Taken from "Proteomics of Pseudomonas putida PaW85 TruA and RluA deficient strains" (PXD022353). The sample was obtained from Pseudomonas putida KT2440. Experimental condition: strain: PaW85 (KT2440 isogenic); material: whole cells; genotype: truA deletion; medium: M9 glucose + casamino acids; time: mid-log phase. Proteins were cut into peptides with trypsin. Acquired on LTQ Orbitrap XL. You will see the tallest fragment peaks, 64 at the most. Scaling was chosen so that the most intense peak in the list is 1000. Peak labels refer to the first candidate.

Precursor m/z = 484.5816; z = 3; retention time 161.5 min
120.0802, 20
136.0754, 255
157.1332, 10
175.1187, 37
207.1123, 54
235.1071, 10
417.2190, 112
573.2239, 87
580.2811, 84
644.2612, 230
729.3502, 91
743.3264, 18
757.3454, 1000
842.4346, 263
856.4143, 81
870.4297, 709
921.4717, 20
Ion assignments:
| m/z | ion |
|---|---|
| 175.1187 | y1+ |
| 417.2190 | y4+ |
| 580.2811 | y5+ |
| 136.0754 | Y immonium |
Proposed peptide: QMVSLLAEYGANR (fairly confident)
Formula: C62H102N18O20S | Calculated monoisotopic mass: 1450.7238 Da | Precursor error: -0.6 ppm | Species: Pseudomonas putida | Neutral mass: 1450.723 Da | Residues the ladder does not order: Q1-E8, G10-N12